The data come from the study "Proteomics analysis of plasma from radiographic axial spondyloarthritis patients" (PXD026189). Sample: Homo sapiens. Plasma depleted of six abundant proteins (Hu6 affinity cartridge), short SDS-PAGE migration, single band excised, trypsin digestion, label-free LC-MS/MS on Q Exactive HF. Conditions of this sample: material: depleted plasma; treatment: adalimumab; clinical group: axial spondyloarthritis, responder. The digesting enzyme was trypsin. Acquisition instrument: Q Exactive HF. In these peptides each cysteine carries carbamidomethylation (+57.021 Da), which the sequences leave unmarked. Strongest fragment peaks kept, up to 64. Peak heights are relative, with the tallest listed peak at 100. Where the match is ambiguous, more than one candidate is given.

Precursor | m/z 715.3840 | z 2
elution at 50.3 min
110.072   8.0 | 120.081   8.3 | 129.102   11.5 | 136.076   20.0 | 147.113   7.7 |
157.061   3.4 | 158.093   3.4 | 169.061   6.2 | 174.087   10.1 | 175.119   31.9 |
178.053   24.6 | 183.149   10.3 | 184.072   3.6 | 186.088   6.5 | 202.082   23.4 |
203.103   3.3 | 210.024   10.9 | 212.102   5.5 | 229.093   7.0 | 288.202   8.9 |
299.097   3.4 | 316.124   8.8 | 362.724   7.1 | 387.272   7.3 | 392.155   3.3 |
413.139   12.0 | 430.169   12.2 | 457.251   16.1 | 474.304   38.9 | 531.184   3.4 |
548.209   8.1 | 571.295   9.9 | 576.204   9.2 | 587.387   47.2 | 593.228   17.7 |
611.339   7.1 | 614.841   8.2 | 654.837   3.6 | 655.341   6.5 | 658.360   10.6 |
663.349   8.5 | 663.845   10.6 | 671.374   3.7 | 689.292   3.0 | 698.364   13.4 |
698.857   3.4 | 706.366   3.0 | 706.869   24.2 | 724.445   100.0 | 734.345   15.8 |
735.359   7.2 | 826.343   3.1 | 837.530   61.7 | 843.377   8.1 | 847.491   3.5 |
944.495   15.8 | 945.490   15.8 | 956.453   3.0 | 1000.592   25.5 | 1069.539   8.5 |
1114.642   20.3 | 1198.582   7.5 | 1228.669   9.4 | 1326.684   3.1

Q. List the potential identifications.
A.
- NSNNYLHLSVLR | 99%

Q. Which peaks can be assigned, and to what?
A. imm H = 110.07, imm Y = 136.08, y(1)-17 = 158.09, a(2) = 174.09, y(1) = 175.12, b(2)-18 = 184.07, b(2) = 202.08, internal NN = 229.09, y(2) = 288.20, b(3)-17 = 299.10, b(3) = 316.12, y(6)^2+ = 362.72, y(3) = 387.27, internal NNY = 392.16, b(4)-17 = 413.14, b(4) = 430.17, y(4) = 474.30, b(5)-17 = 576.20, y(5) = 587.39, b(5) = 593.23, y(10)^2+ = 614.84, y(11)^2+ = 658.36, b(6)-17 = 689.29, prec-18^2+ = 706.37, prec-17^2+ = 706.87, y(6) = 724.45, b(7)-17 = 826.34, y(7) = 837.53, b(7) = 843.38, b(8) = 956.45, y(8) = 1000.59, y(9) = 1114.64, y(10) = 1228.67

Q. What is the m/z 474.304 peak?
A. The peak at m/z 474.304 is y(4): the last 4 residues (SVLR), charge 1+.

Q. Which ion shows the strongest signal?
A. The peak at m/z 724.445 is y(6): the last 6 residues (HLSVLR), charge 1+.

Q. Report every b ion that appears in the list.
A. b2, b3, b4, b5, b7 and b8.

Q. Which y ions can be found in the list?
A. y1, y2, y3, y4, y5, y6, y7, y8, y9, y10 and y11.